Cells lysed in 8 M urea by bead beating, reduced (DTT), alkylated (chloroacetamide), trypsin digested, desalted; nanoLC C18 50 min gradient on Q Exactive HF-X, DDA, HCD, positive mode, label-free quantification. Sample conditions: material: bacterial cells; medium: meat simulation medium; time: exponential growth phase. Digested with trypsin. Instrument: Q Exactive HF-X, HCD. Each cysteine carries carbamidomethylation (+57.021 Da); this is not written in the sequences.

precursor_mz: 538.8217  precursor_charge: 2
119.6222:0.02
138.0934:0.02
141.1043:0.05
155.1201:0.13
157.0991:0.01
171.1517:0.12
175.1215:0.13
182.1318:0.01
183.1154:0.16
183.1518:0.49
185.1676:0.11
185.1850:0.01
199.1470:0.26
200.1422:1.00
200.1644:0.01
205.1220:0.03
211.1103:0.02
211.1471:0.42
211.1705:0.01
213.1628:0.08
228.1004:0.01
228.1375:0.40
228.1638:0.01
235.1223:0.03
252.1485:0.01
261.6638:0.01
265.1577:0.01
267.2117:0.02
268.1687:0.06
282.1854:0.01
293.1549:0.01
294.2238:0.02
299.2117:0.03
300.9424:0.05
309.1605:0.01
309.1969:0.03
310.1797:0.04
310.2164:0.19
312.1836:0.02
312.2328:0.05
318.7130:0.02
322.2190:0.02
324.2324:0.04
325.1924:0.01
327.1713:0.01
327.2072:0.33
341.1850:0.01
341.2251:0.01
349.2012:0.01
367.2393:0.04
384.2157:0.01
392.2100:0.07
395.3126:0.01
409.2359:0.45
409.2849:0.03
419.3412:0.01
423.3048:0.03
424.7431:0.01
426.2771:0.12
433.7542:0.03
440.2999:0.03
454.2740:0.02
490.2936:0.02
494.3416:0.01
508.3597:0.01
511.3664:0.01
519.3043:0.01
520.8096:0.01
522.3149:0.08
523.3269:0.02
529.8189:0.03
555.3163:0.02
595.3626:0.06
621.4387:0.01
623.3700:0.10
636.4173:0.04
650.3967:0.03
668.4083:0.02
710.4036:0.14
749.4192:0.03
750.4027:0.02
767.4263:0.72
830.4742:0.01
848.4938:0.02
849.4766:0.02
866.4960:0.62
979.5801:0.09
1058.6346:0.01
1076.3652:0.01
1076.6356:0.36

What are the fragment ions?
y1 +R at 175.12, y2 +H at 312.18, y3 +P at 409.24, y5 +TI at 623.37, y6 +S at 710.40, y7 +G at 767.43, y7++ at 384.22, y8 +V at 866.50, y8++ at 433.75, y9 +I at 979.58, y9++ at 490.29, b2 +PI at 211.15, b3 +V at 310.22, b4 +G at 367.24, b5 +S at 454.27, b6 +T at 555.32, b7 +I at 668.41, y3-NH3 at 392.21, y7-H2O at 749.42, y7-NH3 at 750.40, y8-NH3 at 849.48, y8-H2O++ at 424.74, b7-H2O at 650.40, a2 at 183.15, a5 at 426.28, precursor-H2O++ at 529.82, precursor at 1076.64, VG internal at 157.10, IV-CO internal at 185.17, IV internal at 213.16, PH internal at 235.12

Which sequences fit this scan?
1. PIVGSTIPHR (prob. 0.99)

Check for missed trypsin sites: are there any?
There are none.

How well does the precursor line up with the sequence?
With a calculated m/z of 538.8142, the error comes to +13.9 ppm.

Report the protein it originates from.
Small ribosomal subunit protein uS5 (rpsE, A0A1D2L5F4, Brochothrix thermosphacta), residues 76 to 85.

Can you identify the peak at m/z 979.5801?
m/z: 979.5801 | Ion: y9 | Description: the last 9 residues (IVGSTIPHR), charge 1+